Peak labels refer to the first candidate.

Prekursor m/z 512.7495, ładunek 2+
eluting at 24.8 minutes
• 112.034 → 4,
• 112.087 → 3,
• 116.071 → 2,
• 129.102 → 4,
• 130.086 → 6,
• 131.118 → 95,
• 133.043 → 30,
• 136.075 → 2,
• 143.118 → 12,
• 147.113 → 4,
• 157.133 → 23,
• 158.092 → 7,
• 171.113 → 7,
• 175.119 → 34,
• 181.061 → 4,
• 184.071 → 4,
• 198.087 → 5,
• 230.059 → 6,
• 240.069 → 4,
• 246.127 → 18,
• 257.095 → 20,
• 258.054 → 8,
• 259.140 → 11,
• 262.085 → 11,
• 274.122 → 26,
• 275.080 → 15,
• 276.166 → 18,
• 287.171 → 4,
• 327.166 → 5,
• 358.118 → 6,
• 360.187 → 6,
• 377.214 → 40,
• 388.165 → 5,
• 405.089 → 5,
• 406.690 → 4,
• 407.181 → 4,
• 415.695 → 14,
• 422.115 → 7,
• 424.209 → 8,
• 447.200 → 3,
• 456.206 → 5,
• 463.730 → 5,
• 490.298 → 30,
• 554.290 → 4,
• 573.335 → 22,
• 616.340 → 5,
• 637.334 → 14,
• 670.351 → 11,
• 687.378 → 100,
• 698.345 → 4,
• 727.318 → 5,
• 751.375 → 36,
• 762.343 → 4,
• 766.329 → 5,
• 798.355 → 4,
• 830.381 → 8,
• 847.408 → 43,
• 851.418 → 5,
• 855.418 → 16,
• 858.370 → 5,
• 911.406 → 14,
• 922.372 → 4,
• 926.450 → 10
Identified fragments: {"y1+": 175.119, "y2+": 276.166, "y3+": 377.214, "y4+": 490.298, "y5+": 637.334, "y6+": 751.375, "y7+": 911.406, "y7++": 456.206, "b2+": 274.122, "b3+": 388.165, "y1-NH3+": 158.092, "y2-NH3+": 259.140, "y3-NH3+": 360.187, "y5-CH4SO+": 573.335, "y6-CH4SO+": 687.378, "y7-CH4SO+": 847.408, "y7-CH4SO++": 424.209, "y7-H2O++": 447.200, "a2+": 246.127, "internal C(cam)NM(ox)": 422.115, "imm(R-NH3)": 112.087, "imm(C(cam))": 133.043}
Possible identities:
1) LC(cam)NM(ox)ITTR (prob. 0.99)
Monoisotopic mass: 1023.4841 Da
Error: +0.3 ppm
Matched intensity: 56%
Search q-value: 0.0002
Observed mass: 1023.484 Da

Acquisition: Organism: Synechococcus elongatus PCC 7942 = FACHB-805. Recorded for this sample: strain: PCC 7942; material: isolated thylakoid membranes; genotype: wild type; medium: BG11; treatment: growth light (40 µmol photons m-2 s-1); time: 14 days. The digest was prepared with trypsin. Spectra were acquired on Q Exactive.